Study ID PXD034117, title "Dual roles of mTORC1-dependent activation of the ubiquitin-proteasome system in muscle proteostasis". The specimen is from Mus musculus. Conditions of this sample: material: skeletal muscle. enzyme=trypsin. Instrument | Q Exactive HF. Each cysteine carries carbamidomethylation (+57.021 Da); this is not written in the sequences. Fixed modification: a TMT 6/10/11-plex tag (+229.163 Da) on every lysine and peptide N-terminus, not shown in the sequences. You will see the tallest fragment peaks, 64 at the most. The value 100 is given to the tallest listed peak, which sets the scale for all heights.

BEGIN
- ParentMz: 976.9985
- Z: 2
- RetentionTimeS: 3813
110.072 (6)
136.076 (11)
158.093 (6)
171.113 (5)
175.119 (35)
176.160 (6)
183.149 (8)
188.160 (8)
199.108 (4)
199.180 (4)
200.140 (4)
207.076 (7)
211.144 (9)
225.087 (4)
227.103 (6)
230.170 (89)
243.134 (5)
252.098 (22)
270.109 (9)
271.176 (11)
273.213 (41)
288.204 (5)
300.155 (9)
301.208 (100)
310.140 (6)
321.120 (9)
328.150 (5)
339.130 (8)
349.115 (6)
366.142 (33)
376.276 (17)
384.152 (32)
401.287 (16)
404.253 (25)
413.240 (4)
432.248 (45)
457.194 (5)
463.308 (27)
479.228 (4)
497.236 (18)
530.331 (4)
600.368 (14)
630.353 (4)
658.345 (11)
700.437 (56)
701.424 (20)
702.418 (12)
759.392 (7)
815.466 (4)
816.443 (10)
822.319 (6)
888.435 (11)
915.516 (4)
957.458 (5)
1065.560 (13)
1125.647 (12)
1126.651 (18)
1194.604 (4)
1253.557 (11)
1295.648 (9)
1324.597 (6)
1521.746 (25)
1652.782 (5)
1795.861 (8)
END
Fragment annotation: 175.119 (y1) | 288.204 (y2) | 401.287 (y3) | 530.331 (y4) | 700.437 (y6) | 815.466 (y7) | 1065.560 (y9) | 1194.604 (y10) | 1295.648 (y11) | 1521.746 (y13) | 1652.782 (y14) | 301.208 (b1) | 432.248 (b2) | 658.345 (b4) | 759.392 (b5) | 888.435 (b6) | 1253.557 (b9) | 1324.597 (b10) | 158.093 (y1-NH3) | 271.176 (y2-NH3) | 957.458 (b7-H2O) | 273.213 (a1) | 404.253 (a2) | 630.353 (a4) | 171.113 (int AV) | 199.108 (int PE-CO) | 227.103 (int PE) | 243.134 (int EI) | 300.155 (int AVE) | 310.140 (int PET-H2O) | 328.150 (int PET) | 413.240 (int AVEI) | 457.194 (int PETE) | 136.076 (imm Y) | 230.170 (whole tag)
Proposed sequence: AMPETESYDAVEIIR, very high, 99%
Mods: only the fixed ones
Calculated mass: 1951.9764 Da
Intensity explained: 64%
Cleavages seen: 12 of 14
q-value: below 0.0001
Source protein: Xin actin-binding repeat-containing protein 2 (Xirp2, Q4U4S6)
Residues: 3023-3037
Protein's organism: Mus musculus
Observed mass: 1951.982 Da